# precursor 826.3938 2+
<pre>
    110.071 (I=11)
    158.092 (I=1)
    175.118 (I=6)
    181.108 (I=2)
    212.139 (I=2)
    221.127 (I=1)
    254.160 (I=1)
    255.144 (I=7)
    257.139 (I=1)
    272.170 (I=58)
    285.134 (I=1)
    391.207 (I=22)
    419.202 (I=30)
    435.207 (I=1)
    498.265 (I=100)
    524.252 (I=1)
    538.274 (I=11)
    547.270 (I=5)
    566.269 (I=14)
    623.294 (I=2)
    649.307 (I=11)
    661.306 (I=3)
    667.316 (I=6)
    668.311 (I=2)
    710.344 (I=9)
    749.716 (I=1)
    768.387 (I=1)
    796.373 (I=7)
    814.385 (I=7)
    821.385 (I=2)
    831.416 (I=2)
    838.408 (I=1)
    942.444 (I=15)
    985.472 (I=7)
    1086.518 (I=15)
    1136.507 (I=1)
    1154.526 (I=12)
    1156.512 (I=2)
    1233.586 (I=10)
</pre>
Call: [Gln->pyro-Glu]-QVAHFTFQPDPEPR
Reliability: 99%
Close rivals: none
Chemical formula: C76H106N20O22
Matched intensity: 94%
Backbone bonds with an ion: 8 of 13
Protein's organism: Homo sapiens
Neutral mass: 1650.773 Da
Order not shown by the fragments: Q1-H4, P9-D10, P11-E12
Peaks accounted for:
110.071	immonium H
158.092	y1-NH3
175.118	y1
254.160	y2-H2O
255.144	y2-NH3
257.139	int HF-CO
272.170	y2
285.134	int HF
391.207	a4
419.202	b4
498.265	y4
524.252	int FTFQ
538.274	a5
566.269	b5
649.307	b6-H2O
667.316	b6
710.344	y6
796.373	b7-H2O
814.385	b7
838.408	y7
942.444	b8
985.472	y8
1086.518	y9
1136.507	b10-H2O
1154.526	b10
1233.586	y10

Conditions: Organism: Homo sapiens. Digestion protease: trypsin. Frag. method: HCD.